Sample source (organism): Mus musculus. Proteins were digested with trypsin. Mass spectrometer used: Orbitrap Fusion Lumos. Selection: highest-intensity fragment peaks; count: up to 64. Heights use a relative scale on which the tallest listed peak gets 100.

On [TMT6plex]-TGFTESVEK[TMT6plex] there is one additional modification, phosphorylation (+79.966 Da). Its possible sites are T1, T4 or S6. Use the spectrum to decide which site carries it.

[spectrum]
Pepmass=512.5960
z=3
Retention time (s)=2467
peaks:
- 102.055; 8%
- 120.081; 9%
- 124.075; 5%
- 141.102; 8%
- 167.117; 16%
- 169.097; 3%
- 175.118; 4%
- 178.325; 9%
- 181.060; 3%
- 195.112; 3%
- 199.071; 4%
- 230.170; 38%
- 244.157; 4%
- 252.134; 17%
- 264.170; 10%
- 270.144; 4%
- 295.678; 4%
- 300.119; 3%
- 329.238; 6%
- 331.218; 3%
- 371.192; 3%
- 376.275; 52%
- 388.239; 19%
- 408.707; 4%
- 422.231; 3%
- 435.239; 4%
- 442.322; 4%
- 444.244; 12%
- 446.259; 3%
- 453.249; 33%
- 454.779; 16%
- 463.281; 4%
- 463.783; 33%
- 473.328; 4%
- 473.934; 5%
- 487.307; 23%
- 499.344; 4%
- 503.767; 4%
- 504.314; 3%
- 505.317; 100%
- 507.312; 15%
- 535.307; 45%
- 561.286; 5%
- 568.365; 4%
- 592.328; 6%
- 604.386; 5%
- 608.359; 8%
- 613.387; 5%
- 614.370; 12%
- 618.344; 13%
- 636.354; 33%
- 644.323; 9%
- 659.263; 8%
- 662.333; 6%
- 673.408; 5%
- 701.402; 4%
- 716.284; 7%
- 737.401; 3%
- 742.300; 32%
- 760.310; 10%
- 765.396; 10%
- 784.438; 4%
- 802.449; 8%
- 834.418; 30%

Supporting ion data: b_4 at 636.354 and b_5 at 765.396. Fit: S6, not T4. For b_2 at 388.239, b_3 at 535.307 and b_4 at 636.354, S6 gives a match and placement on T1 gives none. The modification is assigned to S6: [TMT6plex]-TGFTES[Phospho]VEK[TMT6plex].

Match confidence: 0.99
Matched peaks:
376.275 → y_1
505.317 → y_2
604.386 → y_3
331.218 → b_1
388.239 → b_2
535.307 → b_3
636.354 → b_4
765.396 → b_5
487.307 → y_2-H2O
244.157 → y_2-H2O++
673.408 → y_4-H3PO4
802.449 → y_5-H3PO4
618.344 → b_4-H2O
834.418 → b_6-H3PO4
507.312 → a_3
608.359 → a_4
737.401 → a_5
102.055 → Imm-E
120.081 → Imm-F
230.170 → cleaved tag